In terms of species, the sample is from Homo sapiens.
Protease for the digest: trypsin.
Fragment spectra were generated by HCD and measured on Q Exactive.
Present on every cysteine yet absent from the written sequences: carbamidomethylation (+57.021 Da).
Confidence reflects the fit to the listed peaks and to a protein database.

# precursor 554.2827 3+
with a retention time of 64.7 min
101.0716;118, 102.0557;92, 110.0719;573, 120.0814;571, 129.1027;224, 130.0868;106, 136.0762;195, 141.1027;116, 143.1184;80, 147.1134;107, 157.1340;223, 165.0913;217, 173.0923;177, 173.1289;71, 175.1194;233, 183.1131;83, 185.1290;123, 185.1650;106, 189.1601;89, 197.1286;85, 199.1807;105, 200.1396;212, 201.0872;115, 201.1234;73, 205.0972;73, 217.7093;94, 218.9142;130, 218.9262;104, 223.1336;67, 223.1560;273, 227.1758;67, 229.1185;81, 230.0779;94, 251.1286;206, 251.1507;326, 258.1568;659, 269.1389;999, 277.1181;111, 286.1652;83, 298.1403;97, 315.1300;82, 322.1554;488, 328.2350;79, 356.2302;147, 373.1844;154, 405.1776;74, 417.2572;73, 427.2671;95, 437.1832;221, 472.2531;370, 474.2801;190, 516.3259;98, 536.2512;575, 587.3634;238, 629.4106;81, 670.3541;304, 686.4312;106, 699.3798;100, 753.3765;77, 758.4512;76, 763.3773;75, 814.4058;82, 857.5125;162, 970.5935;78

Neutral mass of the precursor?
From (m/z − 1.00728) × 3 we get 1659.826 Da.

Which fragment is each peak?
101.0716: imm. Q, 175.1194: y1+, 258.1568: y2-CH4SO+, 315.1300: internal-ADQ, 322.1554: y2+, 328.2350: a2+, 356.2302: b2+, 373.1844: y6-H2O++, 427.2671: b3+, 437.1832: y3+, 472.2531: y4-CH4SO+, 536.2512: y4+, 670.3541: b5+, 699.3798: y6-CH4SO+, 763.3773: y6+, 814.4058: y7-CH4SO+

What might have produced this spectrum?
K[+114.0429]IADQLDNIVDM[+15.9949]R
Match probability: 99%

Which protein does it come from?
DNA polymerase epsilon catalytic subunit A (POLE, Q07864), residues 210 to 222.